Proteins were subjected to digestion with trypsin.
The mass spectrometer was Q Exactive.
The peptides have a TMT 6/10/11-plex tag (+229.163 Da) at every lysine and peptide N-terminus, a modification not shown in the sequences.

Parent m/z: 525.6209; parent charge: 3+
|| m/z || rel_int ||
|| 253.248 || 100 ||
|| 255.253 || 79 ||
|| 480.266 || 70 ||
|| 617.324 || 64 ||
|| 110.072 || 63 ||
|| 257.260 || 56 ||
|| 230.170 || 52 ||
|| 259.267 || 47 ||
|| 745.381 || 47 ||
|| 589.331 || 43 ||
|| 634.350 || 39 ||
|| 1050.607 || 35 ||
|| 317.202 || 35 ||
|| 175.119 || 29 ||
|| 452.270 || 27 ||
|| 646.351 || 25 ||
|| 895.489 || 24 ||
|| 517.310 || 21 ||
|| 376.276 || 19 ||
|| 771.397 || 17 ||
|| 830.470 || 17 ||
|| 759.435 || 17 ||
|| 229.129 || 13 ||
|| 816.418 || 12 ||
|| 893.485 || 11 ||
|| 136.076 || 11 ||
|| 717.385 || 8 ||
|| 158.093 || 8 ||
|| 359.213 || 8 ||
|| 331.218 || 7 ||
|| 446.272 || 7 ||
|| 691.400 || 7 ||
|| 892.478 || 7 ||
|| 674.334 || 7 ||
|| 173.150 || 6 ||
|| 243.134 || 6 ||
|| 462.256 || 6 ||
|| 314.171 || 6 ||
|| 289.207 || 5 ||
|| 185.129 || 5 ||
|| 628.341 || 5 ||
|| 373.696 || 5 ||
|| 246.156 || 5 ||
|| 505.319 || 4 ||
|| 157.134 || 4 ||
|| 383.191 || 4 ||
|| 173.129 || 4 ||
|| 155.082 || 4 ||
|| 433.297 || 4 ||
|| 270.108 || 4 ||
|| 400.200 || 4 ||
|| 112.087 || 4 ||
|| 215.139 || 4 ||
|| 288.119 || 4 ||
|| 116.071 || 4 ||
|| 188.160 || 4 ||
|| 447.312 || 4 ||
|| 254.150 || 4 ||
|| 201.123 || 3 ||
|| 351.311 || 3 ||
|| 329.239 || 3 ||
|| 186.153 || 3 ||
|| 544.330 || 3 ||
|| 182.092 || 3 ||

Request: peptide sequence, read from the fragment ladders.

The 3+ precursor ion, m/z 525.6209, has neutral mass 1573.841 Da.

The y ladder begins at 19.018 (water plus a proton) and is read from the C-terminus:
y1 175.119: +156.101 = R
y2 246.156: +71.037 = A
y4 446.272: +200.116 = a gap, perhaps L/I + S, or T + V
y5 517.310: +71.038 = A
y6 646.351: +129.041 = E
y7 759.435: +113.084 = L/I
y8 830.470: +71.035 = A
From the end of the y ladder to the whole peptide (MH+): 744.38 = residues not identified by this step

b ladder, read from the N-terminal end, beginning with a proton (1.007):
b1 317.202: +316.195 = S with the terminal +229.16
b2 480.266: +163.064 = Y
b3 617.324: +137.058 = H
b4 745.381: +128.057 = Q
b5 816.418: +71.037 = A

From these steps alone: SYHQALEA<gap 200.116>AR. L = Leu or Ile.

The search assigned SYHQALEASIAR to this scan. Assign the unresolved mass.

SI accounts for the 200.116 gap (calc. 200.116).
Calculated mass 1573.842 Da; observed 1573.841 Da.

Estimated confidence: 99%
Fragment assignments: 175.119: y1+ | 246.156: y2+ | 446.272: y4+ | 517.310: y5+ | 646.351: y6+ | 759.435: y7+ | 830.470: y8+ | 317.202: b1+ | 480.266: b2+ | 617.324: b3+ | 745.381: b4+ | 816.418: b5+ | 158.093: y1-NH3+ | 229.129: y2-NH3+ | 628.341: y6-H2O+ | 462.256: b2-H2O+ | 400.200: b5-NH3++ | 289.207: a1+ | 452.270: a2+ | 589.331: a3+ | 717.385: a4+ | 157.134: internal-AL-CO | 173.129: internal-SI-CO | 185.129: internal-AL | 201.123: internal-SI | 215.139: internal-LE-CO | 243.134: internal-LE | 270.108: internal-EAS-H2O | 288.119: internal-EAS | 314.171: internal-ALE | 110.072: imm H | 112.087: imm R-NH3 | 136.076: imm Y | 230.170: whole tag